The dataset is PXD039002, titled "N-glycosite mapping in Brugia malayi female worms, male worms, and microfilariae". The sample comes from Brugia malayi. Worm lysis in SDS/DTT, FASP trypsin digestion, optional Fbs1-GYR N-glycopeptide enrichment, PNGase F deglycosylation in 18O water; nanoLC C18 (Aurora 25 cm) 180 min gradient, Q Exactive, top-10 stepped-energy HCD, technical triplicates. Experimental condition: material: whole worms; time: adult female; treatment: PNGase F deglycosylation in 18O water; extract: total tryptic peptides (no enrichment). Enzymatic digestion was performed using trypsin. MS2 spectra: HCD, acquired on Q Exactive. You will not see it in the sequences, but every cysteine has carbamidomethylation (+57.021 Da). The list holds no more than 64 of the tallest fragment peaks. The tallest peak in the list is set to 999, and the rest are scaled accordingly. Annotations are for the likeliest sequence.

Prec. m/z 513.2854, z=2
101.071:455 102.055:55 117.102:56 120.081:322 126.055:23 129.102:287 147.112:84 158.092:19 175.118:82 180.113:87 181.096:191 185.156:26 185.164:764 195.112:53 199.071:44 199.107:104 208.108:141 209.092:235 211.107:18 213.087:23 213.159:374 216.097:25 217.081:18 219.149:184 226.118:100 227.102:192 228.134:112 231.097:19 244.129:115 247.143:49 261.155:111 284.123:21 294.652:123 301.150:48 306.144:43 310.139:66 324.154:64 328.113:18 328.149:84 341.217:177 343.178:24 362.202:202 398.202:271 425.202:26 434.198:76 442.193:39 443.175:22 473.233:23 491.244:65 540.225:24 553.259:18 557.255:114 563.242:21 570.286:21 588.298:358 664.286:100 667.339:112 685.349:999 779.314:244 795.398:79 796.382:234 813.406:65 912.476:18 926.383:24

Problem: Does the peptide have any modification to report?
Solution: None.

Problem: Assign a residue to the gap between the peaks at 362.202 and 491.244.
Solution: Here the gap is 129.042, a match for glutamate (E) with its residue mass of 129.043.

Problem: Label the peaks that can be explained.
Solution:
101.071  immonium Q
102.055  immonium E
129.102  y1-H2O
147.112  y1
185.164  a2
195.112  internal PP
199.107  internal PE-CO
209.092  internal PE-H2O
213.087  internal ET-H2O
213.159  b2
216.097  internal TN
226.118  internal QP
227.102  internal PE
228.134  internal VQ
231.097  internal ET
244.129  y2-NH3
261.155  y2
294.652  y5^2
306.144  internal PPE-H2O
310.139  internal PET-H2O
324.154  internal PPE
328.149  internal PET
341.217  b3
343.178  y6^2
362.202  y3
398.202  y7-H2O^2
425.202  internal PPET
442.193  internal PETN
473.233  y4-H2O
491.244  y4
570.286  y5-H2O
588.298  y5
667.339  y6-H2O
685.349  y6
795.398  y7-H2O
796.382  y7-NH3
813.406  y7
912.476  y8

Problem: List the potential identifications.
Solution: IVQPPETNK (prob. 99%)